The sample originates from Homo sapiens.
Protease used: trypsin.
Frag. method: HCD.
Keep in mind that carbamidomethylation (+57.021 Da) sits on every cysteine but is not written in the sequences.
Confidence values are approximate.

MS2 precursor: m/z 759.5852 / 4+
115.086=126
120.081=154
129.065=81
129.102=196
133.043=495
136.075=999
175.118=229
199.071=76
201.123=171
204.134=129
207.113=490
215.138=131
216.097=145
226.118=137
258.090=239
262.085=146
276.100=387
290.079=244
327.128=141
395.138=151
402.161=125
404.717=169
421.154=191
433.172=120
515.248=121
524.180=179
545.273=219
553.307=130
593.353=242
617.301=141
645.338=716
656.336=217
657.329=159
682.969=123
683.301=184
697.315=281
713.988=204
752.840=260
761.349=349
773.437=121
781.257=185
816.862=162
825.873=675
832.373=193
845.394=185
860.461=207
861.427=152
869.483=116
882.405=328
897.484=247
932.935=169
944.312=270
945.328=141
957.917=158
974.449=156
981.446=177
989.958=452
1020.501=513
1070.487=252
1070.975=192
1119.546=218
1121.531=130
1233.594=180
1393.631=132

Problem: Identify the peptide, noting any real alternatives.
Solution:
1. AYCEPCYINTLEQCNVCSKPIMER (99%)

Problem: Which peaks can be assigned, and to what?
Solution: 136.075 imm. Y | 645.338 y5 | 825.873 y13^2+ | 1020.501 y8 | 133.043 imm. C(cam) | 207.113 a2 | 989.958 y16^2+ | 761.349 y12^2+ | 882.405 y14^2+ | 697.315 y11^2+ | 944.312 b7 | 752.840 y12-NH3^2+ | 290.079 internal-CE | 258.090 internal-PC | 175.118 y1 | 1119.546 y9 | 860.461 y7 | 421.154 internal-PCY | 781.257 b6 | 1233.594 y10 | 524.180 b4 | 981.446 y16-NH3^2+ | 932.935 y15^2+ | 816.862 y13-H2O^2+ | 395.138 b3 | 262.085 internal-CE-CO | 216.097 internal-NT | 617.301 y10^2+ | 1393.631 y11 | 215.138 internal-TL | 773.437 y6

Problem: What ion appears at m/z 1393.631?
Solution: The peak at m/z 1393.631 comes from y11, that is, the last 11 residues (CNVCSKPIMER), charge 1+.

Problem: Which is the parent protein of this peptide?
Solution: Lipoma-preferred partner (LPP, Q93052), residues 463 to 486.

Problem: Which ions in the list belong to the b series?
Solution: b3, b4, b6 and b7.